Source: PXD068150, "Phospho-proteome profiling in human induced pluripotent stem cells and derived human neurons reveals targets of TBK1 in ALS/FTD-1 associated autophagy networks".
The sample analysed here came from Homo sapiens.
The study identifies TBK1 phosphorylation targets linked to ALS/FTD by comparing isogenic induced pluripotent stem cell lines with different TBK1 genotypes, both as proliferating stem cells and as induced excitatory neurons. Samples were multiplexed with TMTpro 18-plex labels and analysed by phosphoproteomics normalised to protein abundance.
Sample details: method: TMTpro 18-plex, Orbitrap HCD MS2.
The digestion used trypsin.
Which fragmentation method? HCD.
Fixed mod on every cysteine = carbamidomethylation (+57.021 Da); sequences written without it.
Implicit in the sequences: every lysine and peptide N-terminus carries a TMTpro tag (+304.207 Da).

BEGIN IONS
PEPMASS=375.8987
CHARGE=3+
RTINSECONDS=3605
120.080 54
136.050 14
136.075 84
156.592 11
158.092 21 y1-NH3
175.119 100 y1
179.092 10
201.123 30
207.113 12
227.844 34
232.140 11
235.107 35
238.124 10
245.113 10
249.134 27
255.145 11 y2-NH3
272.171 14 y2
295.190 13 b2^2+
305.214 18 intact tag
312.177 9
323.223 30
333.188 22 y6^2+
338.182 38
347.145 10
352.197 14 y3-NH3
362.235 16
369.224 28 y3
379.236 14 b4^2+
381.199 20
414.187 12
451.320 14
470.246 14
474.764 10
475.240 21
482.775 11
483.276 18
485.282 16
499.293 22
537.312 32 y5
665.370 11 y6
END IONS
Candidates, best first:
1. RQPAPPR	99%
Mods: only the fixed ones
Monoisotopic mass: 1124.6739 Da
Bond coverage: 5 of 6
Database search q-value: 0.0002
Protein match: Large ribosomal subunit protein eL21 (RPL21, P46778)
Position in protein: 130-136